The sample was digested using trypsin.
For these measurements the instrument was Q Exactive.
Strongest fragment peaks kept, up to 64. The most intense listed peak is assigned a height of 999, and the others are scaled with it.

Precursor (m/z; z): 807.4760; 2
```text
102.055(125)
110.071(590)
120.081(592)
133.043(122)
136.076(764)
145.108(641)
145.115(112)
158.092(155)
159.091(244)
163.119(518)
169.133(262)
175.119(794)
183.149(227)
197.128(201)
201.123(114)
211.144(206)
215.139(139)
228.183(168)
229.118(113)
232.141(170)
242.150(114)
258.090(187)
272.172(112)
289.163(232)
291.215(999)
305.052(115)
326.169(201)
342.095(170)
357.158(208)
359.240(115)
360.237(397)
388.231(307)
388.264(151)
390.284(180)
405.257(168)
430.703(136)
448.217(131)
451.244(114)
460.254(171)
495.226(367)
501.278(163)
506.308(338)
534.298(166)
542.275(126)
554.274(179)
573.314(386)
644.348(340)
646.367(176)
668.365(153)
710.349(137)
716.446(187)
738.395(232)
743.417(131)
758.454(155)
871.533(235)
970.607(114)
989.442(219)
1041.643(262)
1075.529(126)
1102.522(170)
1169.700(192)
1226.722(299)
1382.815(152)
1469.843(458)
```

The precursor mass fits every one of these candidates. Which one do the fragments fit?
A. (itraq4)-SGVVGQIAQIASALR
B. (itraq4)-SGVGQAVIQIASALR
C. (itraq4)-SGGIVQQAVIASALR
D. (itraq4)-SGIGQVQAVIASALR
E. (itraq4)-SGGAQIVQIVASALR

The answer is B.

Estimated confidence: 0.99
Annotation:
ion	m/z
tag ion	145.11
y1-NH3	158.09
y1	175.12
b1	232.14
b2	289.16
y3	359.24
a3	360.24
b3	388.23
b5	573.31
b6	644.35
b7	743.42
y7	758.45
y8	871.53
y9	970.61
y10	1041.64
y11	1169.70
y12	1226.72
y14	1382.82